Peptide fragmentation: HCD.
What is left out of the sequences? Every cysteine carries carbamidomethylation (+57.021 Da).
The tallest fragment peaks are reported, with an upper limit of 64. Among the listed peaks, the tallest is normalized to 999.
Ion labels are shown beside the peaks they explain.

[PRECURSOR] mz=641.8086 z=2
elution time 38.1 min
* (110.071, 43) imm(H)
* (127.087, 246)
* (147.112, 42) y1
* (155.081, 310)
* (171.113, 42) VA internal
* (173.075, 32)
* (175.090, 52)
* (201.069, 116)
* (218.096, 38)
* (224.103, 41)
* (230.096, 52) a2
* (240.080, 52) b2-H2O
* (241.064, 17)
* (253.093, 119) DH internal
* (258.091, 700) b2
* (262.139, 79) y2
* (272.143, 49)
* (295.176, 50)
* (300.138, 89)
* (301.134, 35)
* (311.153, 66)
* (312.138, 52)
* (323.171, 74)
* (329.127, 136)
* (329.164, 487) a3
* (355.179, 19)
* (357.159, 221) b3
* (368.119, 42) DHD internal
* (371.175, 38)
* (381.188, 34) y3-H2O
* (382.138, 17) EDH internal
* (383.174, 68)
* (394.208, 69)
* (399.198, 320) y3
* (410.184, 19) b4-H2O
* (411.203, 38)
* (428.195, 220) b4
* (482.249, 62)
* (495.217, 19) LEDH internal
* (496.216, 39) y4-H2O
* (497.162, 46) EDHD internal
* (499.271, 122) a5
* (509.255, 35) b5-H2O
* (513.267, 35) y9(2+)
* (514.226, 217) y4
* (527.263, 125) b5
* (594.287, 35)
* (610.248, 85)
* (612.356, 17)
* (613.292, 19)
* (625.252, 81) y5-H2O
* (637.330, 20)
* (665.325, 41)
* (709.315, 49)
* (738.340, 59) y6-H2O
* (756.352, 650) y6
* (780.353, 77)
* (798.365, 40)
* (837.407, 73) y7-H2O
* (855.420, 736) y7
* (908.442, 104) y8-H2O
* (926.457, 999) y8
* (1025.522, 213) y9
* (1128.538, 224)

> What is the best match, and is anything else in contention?
PCVAVLEDHDK (0.99)